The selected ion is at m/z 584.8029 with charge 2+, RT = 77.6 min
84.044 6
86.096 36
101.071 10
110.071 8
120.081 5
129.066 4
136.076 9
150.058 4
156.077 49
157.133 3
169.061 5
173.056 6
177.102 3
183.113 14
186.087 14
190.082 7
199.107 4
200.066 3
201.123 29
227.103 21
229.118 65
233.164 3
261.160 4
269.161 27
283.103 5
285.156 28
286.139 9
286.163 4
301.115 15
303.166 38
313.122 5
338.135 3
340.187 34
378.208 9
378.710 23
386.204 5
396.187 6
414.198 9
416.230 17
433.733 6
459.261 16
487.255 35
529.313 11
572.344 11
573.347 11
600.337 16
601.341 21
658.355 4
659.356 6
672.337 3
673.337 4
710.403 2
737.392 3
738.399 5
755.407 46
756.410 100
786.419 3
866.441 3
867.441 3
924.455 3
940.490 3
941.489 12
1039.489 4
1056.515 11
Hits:
  LDGQPELFIH (confidence 0.99)
Molecular formula: C54H81N13O16
Monoisotopic mass: 1167.5924 Da
Precursor mass error: -1.0 ppm
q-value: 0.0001
Measured neutral mass: 1167.591 Da
Termini: one end was not made by the enzyme
Order not fixed by the main ion series: L1-D2
Peak labels: 84.044 (immonium E-H2O); 86.096 (immonium L/I); 101.071 (immonium Q); 110.071 (immonium H); 120.081 (immonium F); 156.077 (y1); 201.123 (a2); 229.118 (b2); 269.161 (y2); 286.139 (b3); 301.115 (internal DGQ); 340.187 (internal PEL); 378.208 (y6++); 386.204 (a4); 396.187 (b4-H2O); 414.198 (b4); 416.230 (y3); 487.255 (internal PELF); 529.313 (y4); 600.337 (internal PELFI); 658.355 (y5); 737.392 (y6-H2O); 755.407 (y6); 866.441 (y7-NH3); 940.490 (y8)

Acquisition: The origin of the sample is Arabidopsis thaliana. The study asks how light and the E3 ligase COP1 control intron retention and nuclear detainment of intron-retained transcripts through the spliceosome during Arabidopsis seedling photomorphogenesis. For this proteomics part, tagged dominant cop1-6 suppressor proteins (DCS1–DCS6) were immunoprecipitated from overexpression lines, and co-purified proteins were identified to define the DCS interactomes and their links to the spliceosome. Conditions of this sample: genotype: DCS1 overexpression (YFP tag); treatment: immunoprecipitation bait DCS1 (YFP tag). Enzyme used for proteolysis: trypsin. Instrument: Orbitrap Fusion (fragmentation by HCD).